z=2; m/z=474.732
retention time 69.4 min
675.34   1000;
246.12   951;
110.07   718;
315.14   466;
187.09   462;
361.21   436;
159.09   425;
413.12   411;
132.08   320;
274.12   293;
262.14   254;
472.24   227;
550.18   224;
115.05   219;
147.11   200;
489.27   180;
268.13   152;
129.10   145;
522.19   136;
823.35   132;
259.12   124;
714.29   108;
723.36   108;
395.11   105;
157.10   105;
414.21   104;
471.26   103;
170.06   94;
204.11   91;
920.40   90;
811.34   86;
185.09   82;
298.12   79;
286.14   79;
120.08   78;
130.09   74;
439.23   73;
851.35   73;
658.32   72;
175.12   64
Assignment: SWWQVDK (99%)
Monoisotopic mass: 947.4501 Da
Matched intensity: 54%
Backbone bonds with an ion: 5 of 6
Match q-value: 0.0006
Observed mass: 947.449 Da
Peak annotations:
  147.11 y_1
  262.14 y_2
  361.21 y_3
  489.27 y_4
  675.34 y_5
  274.12 b_2
  129.10 y_1-H2O
  130.09 y_1-NH3
  471.26 y_4-H2O
  472.24 y_4-NH3
  658.32 y_5-NH3
  246.12 a_2
  315.14 internal WQ
  414.21 internal WQV
  159.09 Imm-W

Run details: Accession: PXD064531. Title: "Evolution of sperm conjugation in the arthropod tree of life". Recorded for this sample: organism: Cuerna striata; material: spermatostyles (pooled from several males); extract: SDS-PAGE gel slice, in-gel tryptic digest; fraction: gel slice 2. The digest was prepared with trypsin. Source instrument: Orbitrap Fusion Lumos.